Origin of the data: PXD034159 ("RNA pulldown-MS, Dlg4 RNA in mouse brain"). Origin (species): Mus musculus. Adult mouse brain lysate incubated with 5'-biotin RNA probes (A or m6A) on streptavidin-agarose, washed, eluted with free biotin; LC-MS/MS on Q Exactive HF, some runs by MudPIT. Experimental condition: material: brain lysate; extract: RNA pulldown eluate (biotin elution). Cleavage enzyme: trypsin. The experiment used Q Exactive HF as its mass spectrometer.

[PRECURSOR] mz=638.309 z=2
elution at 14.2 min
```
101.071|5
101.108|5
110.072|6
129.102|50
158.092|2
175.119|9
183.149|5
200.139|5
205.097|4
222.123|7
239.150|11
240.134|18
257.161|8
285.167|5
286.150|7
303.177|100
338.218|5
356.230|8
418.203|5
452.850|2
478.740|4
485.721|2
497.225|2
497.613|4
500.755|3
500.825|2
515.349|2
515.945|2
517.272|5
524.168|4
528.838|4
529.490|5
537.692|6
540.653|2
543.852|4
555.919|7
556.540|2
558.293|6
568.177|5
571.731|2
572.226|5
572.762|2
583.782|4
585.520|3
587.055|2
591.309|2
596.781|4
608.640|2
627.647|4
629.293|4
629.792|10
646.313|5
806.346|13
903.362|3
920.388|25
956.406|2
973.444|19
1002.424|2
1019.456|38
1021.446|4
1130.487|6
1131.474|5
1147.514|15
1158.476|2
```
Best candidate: KQVNC(+57.02)EVDQR (99%)
Formula: C50H86N18O19S; From protein: Acetyl-CoA carboxylase 1 (Acaca, Q5SWU9); Residues: 1337-1346; Observed mass: 1274.603 Da; Order taken from the database: none
Fragment assignments: 101.071 (imm(Q)) | 101.108 (a1) | 158.092 (y1-NH3) | 175.119 (y1) | 239.150 (b2-H2O) | 240.134 (b2-NH3) | 257.161 (b2) | 285.167 (y2-H2O) | 286.150 (y2-NH3) | 303.177 (y2) | 338.218 (b3-H2O) | 356.230 (b3) | 418.203 (y3) | 517.272 (y4) | 629.792 (precursor-NH3^2+) | 646.313 (y5) | 806.346 (y6) | 903.362 (y7-NH3) | 920.388 (y7) | 956.406 (b8-NH3) | 973.444 (b8) | 1002.424 (y8-NH3) | 1019.456 (y8) | 1130.487 (y9-NH3) | 1147.514 (y9)